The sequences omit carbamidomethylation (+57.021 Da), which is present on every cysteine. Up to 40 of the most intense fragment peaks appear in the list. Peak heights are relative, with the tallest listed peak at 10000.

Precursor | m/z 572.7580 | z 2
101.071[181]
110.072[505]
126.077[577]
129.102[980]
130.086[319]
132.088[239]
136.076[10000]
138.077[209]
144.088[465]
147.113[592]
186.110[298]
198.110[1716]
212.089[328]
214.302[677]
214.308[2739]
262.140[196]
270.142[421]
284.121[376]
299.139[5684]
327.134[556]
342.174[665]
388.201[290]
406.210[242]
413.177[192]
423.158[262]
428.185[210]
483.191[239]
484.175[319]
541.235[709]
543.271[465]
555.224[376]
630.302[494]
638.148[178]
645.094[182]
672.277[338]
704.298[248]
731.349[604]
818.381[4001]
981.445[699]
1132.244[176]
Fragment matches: 101.07 = Imm-Q; 110.07 = Imm-H; 129.10 = y1-H2O; 130.09 = y1-NH3; 136.08 = Imm-Y; 147.11 = y1; 299.14 = a2; 327.13 = b2; 388.20 = y3-H2O; 406.21 = y3; 413.18 = int STSH; 543.27 = y4; 630.30 = y5; 731.35 = y6; 818.38 = y7; 981.45 = y8
Candidates:
1. YYSTSHQMK - 99%
Chemical formula: C50H73N13O16S; Matched intensity: 68%; Cleavages seen: 7 of 8; From protein: NAD(P)H-quinone oxidoreductase subunit K 1 (ndhK1, P19050); Order taken from the database: Q7-M8

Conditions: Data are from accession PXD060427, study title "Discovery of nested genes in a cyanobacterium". Taxon: Synechocystis sp. PCC 6803. The digest was prepared with trypsin. The instrument used was Q Exactive HF. Peaks come from MaxQuant's processed lists, in which most multiply charged fragments are given as 1+.